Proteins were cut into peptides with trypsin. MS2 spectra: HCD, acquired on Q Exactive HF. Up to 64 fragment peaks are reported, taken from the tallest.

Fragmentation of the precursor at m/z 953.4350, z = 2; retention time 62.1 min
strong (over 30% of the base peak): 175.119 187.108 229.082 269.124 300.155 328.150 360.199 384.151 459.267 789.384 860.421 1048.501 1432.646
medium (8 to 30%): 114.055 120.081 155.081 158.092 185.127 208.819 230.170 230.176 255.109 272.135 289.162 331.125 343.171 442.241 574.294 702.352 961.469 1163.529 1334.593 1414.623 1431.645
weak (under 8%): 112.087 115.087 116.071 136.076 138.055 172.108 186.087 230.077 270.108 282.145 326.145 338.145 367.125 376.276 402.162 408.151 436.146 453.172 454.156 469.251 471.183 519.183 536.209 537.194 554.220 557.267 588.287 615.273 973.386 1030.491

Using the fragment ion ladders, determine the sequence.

Precursor m/z 953.4350 at 2+ works out to 1904.855 Da neutral mass.

We read the y series from the C-terminus, starting from water plus a proton (19.018):
y1 175.119: +156.101 = R
y2 289.162: +114.043 = N
y3 360.199: +71.037 = A
y4 459.267: +99.068 = V
y5 574.294: +115.027 = D
y6 702.352: +128.058 = Q
y7 789.384: +87.032 = S
y8 860.421: +71.037 = A
y9 961.469: +101.048 = T
y10 1048.501: +87.032 = S
y11 1163.529: +115.028 = D
y13 1334.593: +171.064 = possibly G + N
y14 1431.645: +97.052 = P
Gap from the last y ion to MH+: 474.22 = a gap of unknown composition

b ions in order from the N-terminus, measured from a proton (1.007):
b1 114.055: +113.048 = A with the terminal +42.01
b2 229.082: +115.027 = D
b3 328.150: +99.068 = V

From b 328.150, y 1431.645 and the neutral mass: 147.07 = F

Putting the steps together: (ac)-ADVFP(171.064 Da)DSTASQDVANR. This is not a full sequence.

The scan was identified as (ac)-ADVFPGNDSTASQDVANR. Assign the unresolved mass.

GN weighs 171.064, for the gap of 171.064.
Peptide mass: 1904.850 Da (calculated).

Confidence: 99%
Annotation:
112.087 → Imm-R-17
114.055 → b1
120.081 → Imm-F
155.081 → PG internal
158.092 → y1-17
175.119 → y1
186.087 → AN internal
229.082 → b2
230.077 → ND internal
269.124 → PGN internal
272.135 → y2-17
289.162 → y2
300.155 → a3
328.150 → b3
331.125 → SQD internal
343.171 → y3-17
360.199 → y3
384.151 → PGND internal
402.162 → ASQD internal
442.241 → y4-17
459.267 → y4
471.183 → PGNDS internal
557.267 → y5-17
574.294 → y5
702.352 → y6
789.384 → y7
860.421 → y8
961.469 → y9
1030.491 → y10-18
1048.501 → y10
1163.529 → y11
1334.593 → y13
1414.623 → y14-17
1431.645 → y14
1432.646 → y14 M+1